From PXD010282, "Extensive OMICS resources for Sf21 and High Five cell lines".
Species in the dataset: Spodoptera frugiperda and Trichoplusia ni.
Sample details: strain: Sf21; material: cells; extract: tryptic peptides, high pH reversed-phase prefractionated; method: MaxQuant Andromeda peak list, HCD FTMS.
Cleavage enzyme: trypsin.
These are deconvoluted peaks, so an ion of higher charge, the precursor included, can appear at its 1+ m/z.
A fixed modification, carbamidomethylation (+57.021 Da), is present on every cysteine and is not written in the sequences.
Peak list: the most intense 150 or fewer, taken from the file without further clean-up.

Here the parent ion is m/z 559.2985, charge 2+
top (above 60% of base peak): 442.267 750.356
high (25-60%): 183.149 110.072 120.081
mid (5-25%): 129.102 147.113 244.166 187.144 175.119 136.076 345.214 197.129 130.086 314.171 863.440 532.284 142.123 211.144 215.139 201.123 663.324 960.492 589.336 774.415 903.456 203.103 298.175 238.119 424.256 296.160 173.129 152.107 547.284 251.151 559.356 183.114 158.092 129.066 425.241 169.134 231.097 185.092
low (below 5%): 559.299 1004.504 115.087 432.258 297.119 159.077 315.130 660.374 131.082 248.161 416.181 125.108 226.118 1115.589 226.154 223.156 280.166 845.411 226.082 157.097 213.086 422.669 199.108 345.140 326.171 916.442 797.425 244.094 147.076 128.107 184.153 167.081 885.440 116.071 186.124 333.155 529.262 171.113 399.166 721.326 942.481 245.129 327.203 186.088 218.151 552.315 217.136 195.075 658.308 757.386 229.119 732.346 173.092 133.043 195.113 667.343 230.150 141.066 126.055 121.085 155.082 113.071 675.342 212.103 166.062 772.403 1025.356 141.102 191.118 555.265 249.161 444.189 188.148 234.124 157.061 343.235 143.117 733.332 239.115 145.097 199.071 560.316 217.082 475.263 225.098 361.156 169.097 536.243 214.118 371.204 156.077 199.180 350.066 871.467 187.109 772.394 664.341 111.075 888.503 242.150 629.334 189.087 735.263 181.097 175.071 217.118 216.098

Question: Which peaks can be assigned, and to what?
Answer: 147.113 [y1 +K], 248.161 [y2 +T], 345.214 [y3 +P], 442.267 [y4 +P], 589.336 [y5 +F], 660.374 [y6 +A], 774.415 [y7 +N], 903.456 [y8 +E], 1004.504 [y9 +T], 215.139 [b2 +LT], 529.262 [b5 +ENA], 129.102 [y1-H2O], 130.086 [y1-NH3], 230.150 [y2-H2O], 327.203 [y3-H2O], 424.256 [y4-H2O], 425.241 [y4-NH3], 757.386 [y7-NH3], 885.440 [y8-H2O], 197.129 [b2-H2O], 326.171 [b3-H2O], 187.144 [a2], 559.299 [prec^2], 296.160 [int. PPT], 297.119 [int. ENA-H2O], 315.130 [int. ENA], 333.155 [int. NAF], 345.140 [int. TEN], 120.081 [immonium F], 121.085 [immonium F M+1], 188.148 [a2 M+1]

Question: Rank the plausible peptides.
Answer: LTENAFPPTK (prob. 0.99)